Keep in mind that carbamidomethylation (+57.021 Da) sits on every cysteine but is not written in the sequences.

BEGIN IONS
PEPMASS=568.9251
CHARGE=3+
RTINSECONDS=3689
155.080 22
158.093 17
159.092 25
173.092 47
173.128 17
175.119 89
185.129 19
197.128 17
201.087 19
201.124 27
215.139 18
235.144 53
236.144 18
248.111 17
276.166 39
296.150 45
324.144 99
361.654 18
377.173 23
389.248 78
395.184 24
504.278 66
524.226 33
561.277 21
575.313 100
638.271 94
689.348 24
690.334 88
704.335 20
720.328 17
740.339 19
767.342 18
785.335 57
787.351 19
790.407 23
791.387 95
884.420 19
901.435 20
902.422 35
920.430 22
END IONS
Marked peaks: 175.119 y1 +R, 389.248 y3 +TI, 504.278 y4 +D, 575.313 y5 +A, 690.334 y6 +N[Deamidated], 791.387 y7 +T, 920.430 y8 +E, 324.144 b2 +HW, 395.184 b3 +A, 524.226 b4 +E, 638.271 b5 +N, 785.335 b6 +F, 158.093 y1-NH3, 902.422 y8-H2O, 377.173 b3-H2O, 296.150 a2, 173.092 internal AE-CO, 197.128 internal TI-H2O, 201.087 internal AE, 215.139 internal TI, 159.092 W immonium
Possible identities:
#1 HWAENFETN[Deamidated]ADTIR | 99%
Elemental formula: C74H105N21O26
Calculated mass: 1703.7540 Da
Error: -0.3 ppm
Share of listed intensity explained: 72%
Bond coverage: 11 of 13
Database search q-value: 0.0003
Protein match: Cyclopropane-fatty-acyl-phospholipid synthase (cfa, Q1LK06)
Residues: 340-353
Protein's organism: Cupriavidus metallidurans
Measured neutral mass: 1703.753 Da
Residues the ladder does not order: H1-W2, T12-I13

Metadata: Taxon: Cupriavidus metallidurans CH34. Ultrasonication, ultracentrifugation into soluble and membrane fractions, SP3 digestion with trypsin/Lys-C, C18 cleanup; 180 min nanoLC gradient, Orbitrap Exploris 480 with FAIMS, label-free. Conditions of this sample: medium: Tris-buffered mineral salt medium with sodium gluconate. Enzyme: trypsin. Instrument used: Orbitrap Exploris 480. Fragmentation used: HCD.